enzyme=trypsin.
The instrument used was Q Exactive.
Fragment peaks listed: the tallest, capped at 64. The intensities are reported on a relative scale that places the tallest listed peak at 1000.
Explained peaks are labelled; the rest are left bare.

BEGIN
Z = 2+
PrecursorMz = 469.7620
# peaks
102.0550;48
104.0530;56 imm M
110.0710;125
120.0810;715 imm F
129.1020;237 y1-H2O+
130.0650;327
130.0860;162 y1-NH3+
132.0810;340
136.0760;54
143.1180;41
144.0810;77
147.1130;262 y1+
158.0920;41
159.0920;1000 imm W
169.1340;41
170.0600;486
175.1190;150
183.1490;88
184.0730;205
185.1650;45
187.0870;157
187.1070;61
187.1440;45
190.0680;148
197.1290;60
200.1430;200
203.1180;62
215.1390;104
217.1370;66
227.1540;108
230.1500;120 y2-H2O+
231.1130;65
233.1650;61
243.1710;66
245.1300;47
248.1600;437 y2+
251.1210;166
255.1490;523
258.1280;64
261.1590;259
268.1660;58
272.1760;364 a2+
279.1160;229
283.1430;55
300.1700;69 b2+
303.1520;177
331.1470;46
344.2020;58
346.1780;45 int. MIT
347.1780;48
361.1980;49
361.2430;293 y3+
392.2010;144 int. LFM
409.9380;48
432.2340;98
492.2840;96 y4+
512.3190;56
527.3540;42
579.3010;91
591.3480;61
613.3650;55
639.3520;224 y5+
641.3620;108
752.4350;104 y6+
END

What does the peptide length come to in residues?
It contains 7 residues.

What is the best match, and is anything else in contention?
WLFMITK, probability 99%